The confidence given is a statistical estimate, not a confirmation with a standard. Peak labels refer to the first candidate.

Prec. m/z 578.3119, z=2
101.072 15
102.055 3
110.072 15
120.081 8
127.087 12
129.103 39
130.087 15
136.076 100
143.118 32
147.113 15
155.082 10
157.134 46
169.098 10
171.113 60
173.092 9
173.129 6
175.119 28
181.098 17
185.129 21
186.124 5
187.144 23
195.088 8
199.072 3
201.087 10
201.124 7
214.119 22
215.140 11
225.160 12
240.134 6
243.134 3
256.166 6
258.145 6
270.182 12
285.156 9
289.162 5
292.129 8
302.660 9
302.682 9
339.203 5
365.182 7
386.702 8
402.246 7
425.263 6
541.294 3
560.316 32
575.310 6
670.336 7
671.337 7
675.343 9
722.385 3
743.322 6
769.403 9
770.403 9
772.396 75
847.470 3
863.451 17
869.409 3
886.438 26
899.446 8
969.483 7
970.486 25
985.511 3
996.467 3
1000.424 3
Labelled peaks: 175.119 (y1 +R), 289.162 (y2 +N), 402.246 (y3 +L), 560.316 (y5 +GT), 675.343 (y6 +D), 772.396 (y7 +P), 386.702 (y7^2), 886.438 (y8 +N), 985.511 (y9 +V), 171.113 (b2 +VA), 270.182 (b3 +V), 869.409 (y8-17), 143.118 (a2), 285.156 (int. AVN)
Possible identities: {"VAVNPDGTLNR": "almost certain, 99%"}
Mods: none
Calculated mass: 1154.6044 Da
Bonds covered: 8 of 10
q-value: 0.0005
Observed mass: 1154.609 Da
Order not shown by the fragments: V1-A2, G7-T8

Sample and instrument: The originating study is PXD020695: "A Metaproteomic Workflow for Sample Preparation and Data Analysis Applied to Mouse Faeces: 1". The sample: organism: mouse gut metagenome; material: faeces. The digestion used trypsin. Acquired on Q Exactive HF with HCD.